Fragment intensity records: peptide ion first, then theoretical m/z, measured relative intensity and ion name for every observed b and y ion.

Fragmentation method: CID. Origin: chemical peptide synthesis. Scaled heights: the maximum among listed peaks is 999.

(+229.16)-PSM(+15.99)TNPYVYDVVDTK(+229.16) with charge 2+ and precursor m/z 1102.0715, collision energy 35
- 376.276: 90 = y1
- 414.255: 60 = b2
- 477.323: 999 = y2
- 561.290: 40 = b3
- 592.350: 230 = y3
- 662.338: 40 = b4
- 691.419: 140 = y4
- 714.385: 10 = y10^2
- 776.381: 240 = b5
- 790.487: 549 = y5
- 873.434: 20 = b6
- 905.514: 160 = y6
- 1036.497: 90 = b7
- 1068.578: 340 = y7
- 1135.566: 170 = b8
- 1167.646: 140 = y8
- 1298.629: 70 = b9
- 1330.709: 60 = y9
- 1413.656: 300 = b10
- 1427.762: 619 = y10
- 1512.724: 90 = b11
- 1541.805: 140 = y11
- 1611.793: 90 = b12
- 1642.853: 90 = y12
- 1726.820: 400 = b13
- 1789.888: 10 = y13
- 1827.867: 30 = b14
- 1876.920: 10 = y14

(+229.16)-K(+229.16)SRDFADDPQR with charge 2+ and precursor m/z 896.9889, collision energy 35
- 400.230: 999 = y3
- 515.257: 250 = y4
- 639.864: 50 = b7^2
- 697.377: 180 = b8^2
- 701.321: 10 = y6
- 830.561: 60 = b3
- 848.390: 250 = y7
- 945.588: 180 = b4
- 963.417: 40 = y8
- 1163.694: 10 = b6
- 1206.550: 10 = y10
- 1278.721: 589 = b7
- 1393.748: 869 = b8
- 1618.859: 10 = b10

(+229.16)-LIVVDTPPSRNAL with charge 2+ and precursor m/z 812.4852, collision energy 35
- 343.254: 130 = b1
- 428.238: 30 = y8^2
- 456.338: 190 = b2
- 473.283: 20 = y4
- 535.285: 10 = y10^2
- 555.407: 180 = b3
- 560.315: 10 = y5
- 584.820: 20 = y11^2
- 641.362: 30 = y12^2
- 654.475: 180 = b4
- 657.368: 30 = y6
- 711.419: 60 = b11^2
- 746.938: 200 = b12^2
- 754.421: 340 = y7
- 769.502: 999 = b5
- 855.468: 919 = y8
- 870.550: 130 = b6
- 967.603: 10 = b7
- 970.495: 100 = y9
- 1069.564: 110 = y10
- 1151.687: 10 = b9
- 1168.632: 140 = y11
- 1281.716: 130 = y12

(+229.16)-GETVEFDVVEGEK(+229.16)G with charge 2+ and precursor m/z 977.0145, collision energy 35
- 287.192: 20 = b1
- 416.234: 182 = b2
- 433.297: 202 = y2
- 473.774: 20 = y7^2
- 517.282: 172 = b3
- 531.287: 10 = y8^2
- 562.340: 40 = y3
- 604.822: 10 = y9^2
- 616.350: 182 = b4
- 619.361: 454 = y4
- 718.877: 40 = y11^2
- 745.393: 424 = b5
- 748.404: 262 = y5
- 769.401: 10 = y12^2
- 833.922: 30 = y13^2
- 847.472: 293 = y6
- 892.461: 212 = b6
- 939.498: 484 = b13^2
- 946.541: 999 = y7
- 1007.488: 717 = b7
- 1061.568: 192 = y8
- 1106.557: 262 = b8
- 1205.625: 182 = b9
- 1208.636: 262 = y9
- 1334.668: 212 = b10
- 1337.679: 202 = y10
- 1391.689: 30 = b11
- 1436.747: 61 = y11
- 1520.732: 111 = b12
- 1537.795: 111 = y12

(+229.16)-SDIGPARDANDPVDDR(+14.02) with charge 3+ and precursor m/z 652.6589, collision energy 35
- 189.135: 30 = y1
- 304.162: 270 = y2
- 317.202: 10 = b1
- 432.229: 280 = b2
- 463.766: 30 = b7^2
- 521.280: 90 = b8^2
- 545.313: 30 = b3
- 602.335: 40 = b4
- 613.820: 40 = b10^2
- 615.310: 500 = y5
- 671.333: 959 = b11^2
- 719.860: 10 = b12^2
- 762.874: 360 = y14^2
- 769.394: 30 = b13^2
- 770.425: 20 = b6
- 826.908: 999 = b14^2
- 884.421: 240 = b15^2
- 915.417: 30 = y8

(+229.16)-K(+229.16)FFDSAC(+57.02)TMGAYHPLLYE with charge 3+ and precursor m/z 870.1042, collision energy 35
- 311.124: 36 = y2
- 424.208: 18 = y3
- 498.800: 327 = b4^2
- 542.316: 36 = b5^2
- 577.834: 55 = b6^2
- 587.428: 36 = b1
- 634.345: 327 = y5
- 647.810: 18 = y11^2
- 657.849: 109 = b7^2
- 708.373: 127 = b8^2
- 727.826: 36 = y12^2
- 734.497: 55 = b2
- 763.344: 36 = y13^2
- 771.404: 91 = y6
- 773.894: 145 = b9^2
- 802.404: 345 = b10^2
- 806.860: 55 = y14^2
- 837.923: 781 = b11^2
- 919.455: 999 = b12^2
- 934.467: 36 = y7
- 987.984: 890 = b13^2
- 996.592: 73 = b4
- 1005.504: 55 = y8
- 1062.526: 55 = y9
- 1093.052: 73 = b15^2
- 1149.594: 91 = b16^2
- 1154.661: 36 = b6
- 1193.566: 55 = y10
- 1231.126: 18 = b17^2
- 1294.614: 36 = y11
- 1612.713: 55 = y14
- 1837.902: 36 = b12

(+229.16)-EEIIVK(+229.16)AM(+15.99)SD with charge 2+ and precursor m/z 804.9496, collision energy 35
- 359.213: 250 = b1
- 488.255: 749 = b2
- 585.879: 749 = b6^2
- 601.339: 999 = b3
- 621.397: 500 = b7^2
- 694.915: 999 = b8^2
- 714.424: 749 = b4
- 738.431: 749 = b9^2
- 813.492: 500 = b5
- 895.476: 500 = y6
- 1008.560: 250 = y7
- 1121.644: 250 = y8

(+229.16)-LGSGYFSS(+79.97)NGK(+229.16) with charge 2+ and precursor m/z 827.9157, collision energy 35
- 343.254: 470 = b1
- 376.276: 669 = y1
- 400.276: 170 = b2
- 401.189: 40 = y5^2
- 433.297: 350 = y2
- 487.308: 270 = b3
- 544.329: 280 = b4
- 547.340: 999 = y3
- 556.255: 10 = y7^2
- 584.766: 110 = y8^2
- 628.281: 90 = y9^2
- 656.792: 150 = y10^2
- 707.393: 639 = b5
- 714.339: 470 = y4
- 801.371: 240 = y5
- 854.461: 519 = b6
- 941.493: 320 = b7
- 948.439: 310 = y6
- 1111.502: 150 = y7
- 1168.524: 70 = y8
- 1222.534: 20 = b9
- 1255.556: 90 = y9
- 1279.556: 330 = b10
- 1312.577: 270 = y10